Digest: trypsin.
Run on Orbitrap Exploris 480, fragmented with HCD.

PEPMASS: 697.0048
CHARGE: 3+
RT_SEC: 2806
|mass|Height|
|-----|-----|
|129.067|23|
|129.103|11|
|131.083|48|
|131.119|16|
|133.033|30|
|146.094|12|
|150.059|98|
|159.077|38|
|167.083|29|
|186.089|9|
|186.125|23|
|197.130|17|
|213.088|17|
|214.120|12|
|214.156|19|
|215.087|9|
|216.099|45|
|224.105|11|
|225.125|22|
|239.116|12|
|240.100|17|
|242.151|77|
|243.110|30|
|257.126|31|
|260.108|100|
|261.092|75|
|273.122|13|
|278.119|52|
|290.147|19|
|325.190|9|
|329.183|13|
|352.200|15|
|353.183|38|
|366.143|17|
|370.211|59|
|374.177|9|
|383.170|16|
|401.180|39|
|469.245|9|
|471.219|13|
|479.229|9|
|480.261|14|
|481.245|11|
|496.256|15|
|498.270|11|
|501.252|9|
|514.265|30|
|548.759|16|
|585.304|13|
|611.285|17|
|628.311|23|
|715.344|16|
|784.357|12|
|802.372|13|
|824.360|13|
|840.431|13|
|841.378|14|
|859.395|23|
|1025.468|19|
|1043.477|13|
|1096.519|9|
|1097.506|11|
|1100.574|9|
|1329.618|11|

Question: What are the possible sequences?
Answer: SAGGQLNSSGPSASQLQQLQM, 99%

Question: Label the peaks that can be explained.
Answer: int AG at 129.07 | a2+ at 131.08 | y1+ at 150.06 | b2+ at 159.08 | int GQ at 186.09 | int QL-CO at 214.16 | b3+ at 216.10 | int QL at 242.15 | int GGQ at 243.11 | int QQ at 257.13 | y2-H2O+ at 260.11 | y2-NH3+ at 261.09 | b4+ at 273.12 | y2+ at 278.12 | int SQL at 329.18 | int QLQ at 370.21 | y3-NH3+ at 374.18 | b5-H2O+ at 383.17 | b5+ at 401.18 | int PSASQ at 471.22 | b6-H2O+ at 496.26 | int QLQQ at 498.27 | y4-H2O+ at 501.25 | b6+ at 514.27 | b7-NH3+ at 611.29 | b7+ at 628.31 | b8+ at 715.34 | b9-H2O+ at 784.36 | b9+ at 802.37 | b10-H2O+ at 841.38 | b10+ at 859.40 | b12-H2O+ at 1025.47 | b12+ at 1043.48 | b13-H2O+ at 1096.52 | b15+ at 1329.62

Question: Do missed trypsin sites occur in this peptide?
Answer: No missed sites.

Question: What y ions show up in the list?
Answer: y1 and y2.

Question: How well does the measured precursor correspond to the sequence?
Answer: That is an error of +1.0 ppm, since the calculated m/z is 697.0041.

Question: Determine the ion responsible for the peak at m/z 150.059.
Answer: The ion y1+ gives the peak at m/z 150.059; it corresponds to the last residue (M), charge 1+.